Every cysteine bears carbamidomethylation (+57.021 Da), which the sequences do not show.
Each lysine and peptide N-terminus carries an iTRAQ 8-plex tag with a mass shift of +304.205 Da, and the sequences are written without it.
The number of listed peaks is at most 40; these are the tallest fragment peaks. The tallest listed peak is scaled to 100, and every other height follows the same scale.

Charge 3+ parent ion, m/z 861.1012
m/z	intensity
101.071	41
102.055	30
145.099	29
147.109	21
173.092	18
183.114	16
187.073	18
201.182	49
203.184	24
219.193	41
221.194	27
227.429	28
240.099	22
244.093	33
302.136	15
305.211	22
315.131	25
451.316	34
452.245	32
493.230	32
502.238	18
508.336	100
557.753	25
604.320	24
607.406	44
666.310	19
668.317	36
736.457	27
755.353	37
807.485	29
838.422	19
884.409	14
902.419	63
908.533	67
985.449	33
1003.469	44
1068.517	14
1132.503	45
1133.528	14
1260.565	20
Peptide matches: {"M[Oxidation]TDSFTEQADQVTAEVGK": "99%"}
Molecular formula: C95[13C]14H177N27[15N]2O40S; Monoisotopic mass: 2580.2839 Da; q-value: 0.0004; Protein's organism: Capra hircus; Measured neutral mass: 2580.282 Da
Annotation:
101.071	41	imm. Q
102.055	30	imm. E
145.099	29	n/a
147.109	21	n/a
173.092	18	TA internal
183.114	16	n/a
187.073	18	n/a
201.182	49	n/a
203.184	24	n/a
219.193	41	n/a
221.194	27	n/a
227.429	28	n/a
240.099	22	n/a
244.093	33	DQ internal
302.136	15	n/a
305.211	22	whole tag
315.131	25	QAD internal
451.316	34	y_1
452.245	32	b_1
493.230	32	n/a
502.238	18	n/a
508.336	100	y_2
557.753	25	n/a
604.320	24	b_3-CH4SO
607.406	44	y_3
666.310	19	n/a
668.317	36	b_3
736.457	27	y_4
755.353	37	b_4
807.485	29	y_5
838.422	19	b_5-CH4SO
884.409	14	b_5-H2O
902.419	63	b_5
908.533	67	y_6
985.449	33	b_6-H2O
1003.469	44	b_6
1068.517	14	b_7-CH4SO
1132.503	45	b_7
1133.528	14	n/a
1260.565	20	b_8

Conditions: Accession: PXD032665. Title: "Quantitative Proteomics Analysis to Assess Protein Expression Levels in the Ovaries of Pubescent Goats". Sample organism: Capra hircus. Conditions of this sample: strain: Anhui white goat; material: ovary; itraq mix: prepubertal and pubertal ovaries. Enzyme: trypsin. Tandem mass spectra were obtained on Q Exactive HF.